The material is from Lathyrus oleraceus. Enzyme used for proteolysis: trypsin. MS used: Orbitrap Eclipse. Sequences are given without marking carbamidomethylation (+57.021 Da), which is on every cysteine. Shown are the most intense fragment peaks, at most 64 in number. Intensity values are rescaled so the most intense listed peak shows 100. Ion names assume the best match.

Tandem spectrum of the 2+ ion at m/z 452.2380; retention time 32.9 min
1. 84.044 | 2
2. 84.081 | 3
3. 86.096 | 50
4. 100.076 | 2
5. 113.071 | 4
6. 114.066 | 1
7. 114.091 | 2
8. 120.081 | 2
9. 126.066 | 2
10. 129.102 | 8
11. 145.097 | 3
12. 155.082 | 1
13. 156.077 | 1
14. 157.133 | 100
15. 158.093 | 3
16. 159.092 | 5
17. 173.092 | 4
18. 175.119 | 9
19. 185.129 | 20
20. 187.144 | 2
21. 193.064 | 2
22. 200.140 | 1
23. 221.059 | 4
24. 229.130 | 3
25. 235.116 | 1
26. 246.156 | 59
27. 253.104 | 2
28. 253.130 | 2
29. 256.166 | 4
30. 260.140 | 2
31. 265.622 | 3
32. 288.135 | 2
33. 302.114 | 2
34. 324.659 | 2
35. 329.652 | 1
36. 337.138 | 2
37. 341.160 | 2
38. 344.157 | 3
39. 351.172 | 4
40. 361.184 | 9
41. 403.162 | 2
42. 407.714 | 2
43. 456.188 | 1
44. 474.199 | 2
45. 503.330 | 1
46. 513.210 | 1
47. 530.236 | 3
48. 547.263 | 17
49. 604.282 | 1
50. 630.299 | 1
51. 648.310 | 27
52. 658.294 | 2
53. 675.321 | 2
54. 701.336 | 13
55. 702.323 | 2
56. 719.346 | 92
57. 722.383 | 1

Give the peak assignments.
m/z 175.12: y1
m/z 246.16: y2
m/z 361.18: y3
m/z 547.26: y4
m/z 648.31: y5
m/z 324.66: y5^2+
m/z 719.35: y6
m/z 185.13: b2
m/z 256.17: b3
m/z 158.09: y1-NH3
m/z 229.13: y2-NH3
m/z 344.16: y3-NH3
m/z 530.24: y4-NH3
m/z 265.62: y4-NH3^2+
m/z 630.30: y5-H2O
m/z 701.34: y6-H2O
m/z 702.32: y6-NH3
m/z 351.17: y6-H2O^2+
m/z 407.71: y7-H2O^2+
m/z 157.13: a2
m/z 145.10: AT-CO internal
m/z 155.08: AT-H2O internal
m/z 173.09: AT internal
m/z 260.14: TW-CO internal
m/z 288.14: TW internal
m/z 302.11: WD internal
m/z 403.16: TWD internal
m/z 474.20: ATWD internal
m/z 86.10: imm(L/I)
m/z 159.09: imm(W)

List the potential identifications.
AIATWDAR
Reliability: firm